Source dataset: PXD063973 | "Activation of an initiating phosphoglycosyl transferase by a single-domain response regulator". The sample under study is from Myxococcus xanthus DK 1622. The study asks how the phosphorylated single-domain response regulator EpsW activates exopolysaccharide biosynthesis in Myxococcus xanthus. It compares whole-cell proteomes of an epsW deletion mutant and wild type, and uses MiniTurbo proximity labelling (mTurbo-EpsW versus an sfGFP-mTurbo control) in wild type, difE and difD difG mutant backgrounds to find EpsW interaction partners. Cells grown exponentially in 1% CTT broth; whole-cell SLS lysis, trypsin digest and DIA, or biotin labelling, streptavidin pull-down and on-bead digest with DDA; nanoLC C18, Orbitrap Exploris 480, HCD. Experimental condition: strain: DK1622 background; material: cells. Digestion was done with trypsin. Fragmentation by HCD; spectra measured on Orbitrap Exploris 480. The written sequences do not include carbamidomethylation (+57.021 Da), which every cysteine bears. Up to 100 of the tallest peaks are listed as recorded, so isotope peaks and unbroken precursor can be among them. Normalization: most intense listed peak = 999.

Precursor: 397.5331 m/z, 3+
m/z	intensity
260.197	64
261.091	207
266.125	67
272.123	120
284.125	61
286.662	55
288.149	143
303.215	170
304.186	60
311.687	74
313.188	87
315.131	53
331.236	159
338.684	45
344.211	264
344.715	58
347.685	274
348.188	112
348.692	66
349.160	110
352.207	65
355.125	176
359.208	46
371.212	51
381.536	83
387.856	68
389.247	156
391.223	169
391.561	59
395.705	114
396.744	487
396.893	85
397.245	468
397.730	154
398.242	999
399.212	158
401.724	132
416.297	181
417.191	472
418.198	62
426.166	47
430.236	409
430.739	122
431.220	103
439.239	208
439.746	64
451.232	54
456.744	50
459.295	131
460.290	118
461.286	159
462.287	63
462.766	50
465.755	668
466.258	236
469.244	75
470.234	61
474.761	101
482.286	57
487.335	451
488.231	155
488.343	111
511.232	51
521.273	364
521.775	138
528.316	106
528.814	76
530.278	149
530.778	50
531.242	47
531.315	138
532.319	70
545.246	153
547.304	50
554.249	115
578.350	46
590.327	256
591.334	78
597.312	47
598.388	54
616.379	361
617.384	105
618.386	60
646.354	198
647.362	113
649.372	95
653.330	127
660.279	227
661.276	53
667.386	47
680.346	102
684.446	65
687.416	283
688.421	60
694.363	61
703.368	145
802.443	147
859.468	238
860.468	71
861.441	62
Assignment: unidentified
Measured neutral mass: 1189.577 Da